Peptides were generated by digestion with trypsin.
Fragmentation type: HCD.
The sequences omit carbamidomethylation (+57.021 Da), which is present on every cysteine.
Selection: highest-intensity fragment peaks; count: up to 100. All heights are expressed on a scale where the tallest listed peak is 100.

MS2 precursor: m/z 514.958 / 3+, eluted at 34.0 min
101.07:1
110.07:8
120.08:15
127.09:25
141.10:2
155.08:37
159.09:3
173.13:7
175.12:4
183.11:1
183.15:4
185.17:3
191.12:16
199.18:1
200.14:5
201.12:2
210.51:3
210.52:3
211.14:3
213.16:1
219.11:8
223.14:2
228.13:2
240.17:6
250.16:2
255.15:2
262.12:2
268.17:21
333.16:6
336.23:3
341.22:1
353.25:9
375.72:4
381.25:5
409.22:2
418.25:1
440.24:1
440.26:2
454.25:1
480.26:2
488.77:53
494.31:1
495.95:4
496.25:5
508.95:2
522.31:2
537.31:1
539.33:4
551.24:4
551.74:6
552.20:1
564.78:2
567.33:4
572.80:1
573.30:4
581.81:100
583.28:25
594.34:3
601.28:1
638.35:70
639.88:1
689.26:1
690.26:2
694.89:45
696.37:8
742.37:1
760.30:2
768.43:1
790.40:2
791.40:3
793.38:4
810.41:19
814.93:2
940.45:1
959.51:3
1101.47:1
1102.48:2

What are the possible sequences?
GPLLWPERGPPAPR
Conf.: high

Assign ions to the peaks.
127.09 a2; 155.08 b2; 159.09 immonium W; 175.12 y1; 183.15 internal PL-CO; 211.14 internal PL; 240.17 a3; 250.16 b3-H2O; 255.15 y2-NH3; 268.17 b3; 353.25 a4; 375.72 y7 2+; 381.25 b4; 440.24 y8 2+; 440.26 y4; 480.26 y9-NH3 2+; 488.77 y9 2+; 495.95 y13 3+; 508.95 precursor-H2O 3+; 537.31 y5; 539.33 a5; 567.33 b5; 572.80 y10-H2O 2+; 573.30 y10-NH3 2+; 581.81 y10 2+; 594.34 y6; 638.35 y11 2+; 694.89 y12 2+; 959.51 y9-NH3